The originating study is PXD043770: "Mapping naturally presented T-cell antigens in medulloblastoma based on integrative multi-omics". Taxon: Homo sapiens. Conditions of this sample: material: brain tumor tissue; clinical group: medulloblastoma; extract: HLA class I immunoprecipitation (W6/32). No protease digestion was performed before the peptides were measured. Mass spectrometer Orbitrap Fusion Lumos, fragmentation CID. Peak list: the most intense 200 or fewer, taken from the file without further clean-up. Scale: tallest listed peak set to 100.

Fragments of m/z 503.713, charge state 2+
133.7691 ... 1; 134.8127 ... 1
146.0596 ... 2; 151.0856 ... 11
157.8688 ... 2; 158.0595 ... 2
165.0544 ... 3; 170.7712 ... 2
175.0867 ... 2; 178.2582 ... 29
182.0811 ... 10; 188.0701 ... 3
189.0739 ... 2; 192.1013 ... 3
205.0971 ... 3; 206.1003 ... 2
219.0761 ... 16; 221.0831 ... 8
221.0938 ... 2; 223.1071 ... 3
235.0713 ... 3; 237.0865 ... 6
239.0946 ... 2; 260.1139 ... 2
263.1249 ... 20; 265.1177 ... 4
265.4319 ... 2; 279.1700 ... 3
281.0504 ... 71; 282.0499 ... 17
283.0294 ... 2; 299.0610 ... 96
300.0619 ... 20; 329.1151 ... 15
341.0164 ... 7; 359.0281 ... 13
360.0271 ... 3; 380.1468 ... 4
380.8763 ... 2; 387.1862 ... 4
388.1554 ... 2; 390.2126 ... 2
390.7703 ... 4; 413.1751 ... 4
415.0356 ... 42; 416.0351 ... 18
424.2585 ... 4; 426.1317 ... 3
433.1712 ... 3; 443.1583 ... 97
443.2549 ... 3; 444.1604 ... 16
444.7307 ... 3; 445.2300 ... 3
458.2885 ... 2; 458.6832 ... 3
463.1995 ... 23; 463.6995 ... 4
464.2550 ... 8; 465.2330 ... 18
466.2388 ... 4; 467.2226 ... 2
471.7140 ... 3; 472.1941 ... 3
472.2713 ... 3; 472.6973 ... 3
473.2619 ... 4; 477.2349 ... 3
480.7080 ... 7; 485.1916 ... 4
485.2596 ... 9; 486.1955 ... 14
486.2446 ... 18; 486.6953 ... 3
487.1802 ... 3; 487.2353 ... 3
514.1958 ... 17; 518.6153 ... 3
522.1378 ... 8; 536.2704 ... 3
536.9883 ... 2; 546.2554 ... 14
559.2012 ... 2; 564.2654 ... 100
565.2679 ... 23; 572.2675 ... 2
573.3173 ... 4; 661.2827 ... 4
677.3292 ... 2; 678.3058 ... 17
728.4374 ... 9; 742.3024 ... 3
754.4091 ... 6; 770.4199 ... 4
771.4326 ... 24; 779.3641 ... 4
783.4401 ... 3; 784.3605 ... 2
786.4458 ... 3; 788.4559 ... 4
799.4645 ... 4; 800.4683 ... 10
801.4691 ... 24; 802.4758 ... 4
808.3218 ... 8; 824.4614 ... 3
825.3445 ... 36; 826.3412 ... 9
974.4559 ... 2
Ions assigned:
182.08: y_1
329.12: y_2
443.16: y_3
514.20: y_4
742.30: y_6
265.12: b_2
380.15: b_3
564.27: b_5
678.31: b_6
825.34: b_7
426.13: y_3-NH3
546.26: b_5-H2O
661.28: b_6-NH3
808.32: b_7-NH3
536.27: a_5
471.71: p-CH4SO(2+)
444.16: y_3 M+1
565.27: b_5 M+1
826.34: b_7 M+1
Suggested sequence: YTDLANM[+15.9949]Y 99%
Modified residues: oxidation on M7; Elemental formula: C44H63N9O16S; Calculated mass: 1005.4113 Da; Bond coverage: 6 of 7; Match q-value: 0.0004; Source protein: Interferon-induced protein with tetratricopeptide repeats 5 (IFIT5, Q13325); Residues: 341-348; Measured neutral mass: 1005.411 Da; Stretches of unproven order: Y1-T2